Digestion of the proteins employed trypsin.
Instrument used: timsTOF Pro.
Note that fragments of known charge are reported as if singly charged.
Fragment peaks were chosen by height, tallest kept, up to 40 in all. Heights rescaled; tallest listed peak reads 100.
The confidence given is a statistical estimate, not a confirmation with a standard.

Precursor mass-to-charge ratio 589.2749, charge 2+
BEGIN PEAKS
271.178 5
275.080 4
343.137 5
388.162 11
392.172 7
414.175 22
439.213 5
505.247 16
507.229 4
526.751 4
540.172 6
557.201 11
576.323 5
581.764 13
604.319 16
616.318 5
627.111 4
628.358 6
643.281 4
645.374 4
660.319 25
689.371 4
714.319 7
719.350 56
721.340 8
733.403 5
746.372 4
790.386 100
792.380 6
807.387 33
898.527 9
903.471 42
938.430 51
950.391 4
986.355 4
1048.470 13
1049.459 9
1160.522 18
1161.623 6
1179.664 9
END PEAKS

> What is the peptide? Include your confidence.
C(cam)NLADVLC(cam)GR 99%

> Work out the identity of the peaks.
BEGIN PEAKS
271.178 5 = ?
275.080 4 = b2
343.137 5 = ?
388.162 11 = b3
392.172 7 = y3
414.175 22 = ?
439.213 5 = ?
505.247 16 = y4
507.229 4 = ?
526.751 4 = ?
540.172 6 = ?
557.201 11 = b5-NH3
576.323 5 = ?
581.764 13 = ?
604.319 16 = y5
616.318 5 = ?
627.111 4 = ?
628.358 6 = ?
643.281 4 = ?
645.374 4 = ?
660.319 25 = ?
689.371 4 = ?
714.319 7 = ?
719.350 56 = y6
721.340 8 = ?
733.403 5 = ?
746.372 4 = ?
790.386 100 = y7
792.380 6 = ?
807.387 33 = ?
898.527 9 = ?
903.471 42 = y8
938.430 51 = ?
950.391 4 = ?
986.355 4 = ?
1048.470 13 = ?
1049.459 9 = ?
1160.522 18 = ?
1161.623 6 = ?
1179.664 9 = ?
END PEAKS

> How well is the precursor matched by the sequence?
With a calculated m/z of 589.2763, the error comes to -2.3 ppm.

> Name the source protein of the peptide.
A disintegrin and metallopeptidase domain 34 (Adam34, A2RSG8), residues 554 to 563.

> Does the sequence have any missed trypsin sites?
Missed sites: 0.

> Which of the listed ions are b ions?
b2 and b3.